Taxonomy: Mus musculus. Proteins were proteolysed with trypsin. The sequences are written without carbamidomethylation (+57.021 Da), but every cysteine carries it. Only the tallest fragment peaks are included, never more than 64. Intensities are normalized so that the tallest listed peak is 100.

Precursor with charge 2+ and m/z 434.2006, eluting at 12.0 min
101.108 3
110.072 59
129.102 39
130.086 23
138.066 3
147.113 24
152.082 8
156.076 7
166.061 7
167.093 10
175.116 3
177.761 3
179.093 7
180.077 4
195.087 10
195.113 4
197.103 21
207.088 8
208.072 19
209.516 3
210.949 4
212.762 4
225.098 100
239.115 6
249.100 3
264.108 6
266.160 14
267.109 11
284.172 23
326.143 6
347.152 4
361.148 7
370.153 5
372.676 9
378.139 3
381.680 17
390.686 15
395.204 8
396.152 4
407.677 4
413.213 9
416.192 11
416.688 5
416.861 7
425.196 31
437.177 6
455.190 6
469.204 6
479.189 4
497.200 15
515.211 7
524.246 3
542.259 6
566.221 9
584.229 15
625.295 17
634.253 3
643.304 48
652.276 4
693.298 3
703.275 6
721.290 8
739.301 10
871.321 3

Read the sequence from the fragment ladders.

The uncharged mass of the precursor at m/z 434.2006 (2+) is 866.387 Da.

With water plus a proton (19.018) as the starting point, the y ladder from the C-terminus reads:
y1 147.113: +128.095 = K
y2 284.172: +137.059 = H
y3 413.213: +129.041 = E
y4 542.259: +129.046 = E
y5 643.304: +101.045 = T
From the final y ion to the full peptide (MH+): 224.09 = possibly H + S

The b series goes from the N-terminus, and its starting value is a proton (1.007):
b2 225.098: +224.091 = possibly H + S
b3 326.143: +101.045 = T
b4 455.190: +129.047 = E
b5 584.229: +129.039 = E
b6 721.290: +137.061 = H
Last b ion to MH+ minus water: 128.09 = K

What the steps support is {224.091}TEEHK; they leave the rest open.

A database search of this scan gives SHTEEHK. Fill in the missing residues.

SH accounts for the 224.091 gap (calc. 224.091).
Whole peptide: calculated 866.388 Da, measured 866.387.

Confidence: 99%
Fragment matches:
m/z 147.113: y1
m/z 284.172: y2
m/z 413.213: y3
m/z 542.259: y4
m/z 643.304: y5
m/z 390.686: y6 2+
m/z 225.098: b2
m/z 326.143: b3
m/z 455.190: b4
m/z 584.229: b5
m/z 721.290: b6
m/z 361.148: b6 2+
m/z 129.102: y1-H2O
m/z 130.086: y1-NH3
m/z 266.160: y2-H2O
m/z 395.204: y3-H2O
m/z 524.246: y4-H2O
m/z 625.295: y5-H2O
m/z 381.680: y6-H2O 2+
m/z 207.088: b2-H2O
m/z 437.177: b4-H2O
m/z 566.221: b5-H2O
m/z 703.275: b6-H2O
m/z 197.103: a2
m/z 693.298: a6
m/z 425.196: p-H2O 2+
m/z 239.115: int HT
m/z 249.100: int EH-H2O
m/z 267.109: int EH
m/z 378.139: int EEH-H2O
m/z 396.152: int EEH
m/z 497.200: int HTEE
m/z 101.108: Imm-K
m/z 110.072: Imm-H